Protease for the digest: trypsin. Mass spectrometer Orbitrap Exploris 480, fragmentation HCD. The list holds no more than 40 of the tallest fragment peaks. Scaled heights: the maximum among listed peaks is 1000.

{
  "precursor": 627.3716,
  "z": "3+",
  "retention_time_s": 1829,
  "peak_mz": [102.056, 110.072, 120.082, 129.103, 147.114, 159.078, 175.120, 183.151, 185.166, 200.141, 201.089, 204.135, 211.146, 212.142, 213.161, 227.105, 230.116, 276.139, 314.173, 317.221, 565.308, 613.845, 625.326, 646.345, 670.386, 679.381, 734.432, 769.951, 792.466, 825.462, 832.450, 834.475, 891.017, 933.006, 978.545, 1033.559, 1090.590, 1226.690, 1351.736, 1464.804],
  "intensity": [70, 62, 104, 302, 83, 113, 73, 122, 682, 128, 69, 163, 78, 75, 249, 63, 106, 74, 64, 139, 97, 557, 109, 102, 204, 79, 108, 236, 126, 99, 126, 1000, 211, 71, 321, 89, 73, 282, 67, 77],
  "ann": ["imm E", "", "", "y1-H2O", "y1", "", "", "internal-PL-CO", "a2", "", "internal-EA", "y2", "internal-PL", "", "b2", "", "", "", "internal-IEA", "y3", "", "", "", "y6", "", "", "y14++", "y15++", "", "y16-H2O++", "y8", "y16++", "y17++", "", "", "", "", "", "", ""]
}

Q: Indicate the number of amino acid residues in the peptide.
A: A total of 18 residues.

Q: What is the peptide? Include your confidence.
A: VIEAVRPLGLSVEAELGK
ID confidence: secure, 99%

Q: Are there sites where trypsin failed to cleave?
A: No site was missed.

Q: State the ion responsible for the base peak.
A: The signal at m/z 834.475 corresponds to y16++, namely the last 16 residues (EAVRPLGLSVEAELGK), charge 2+.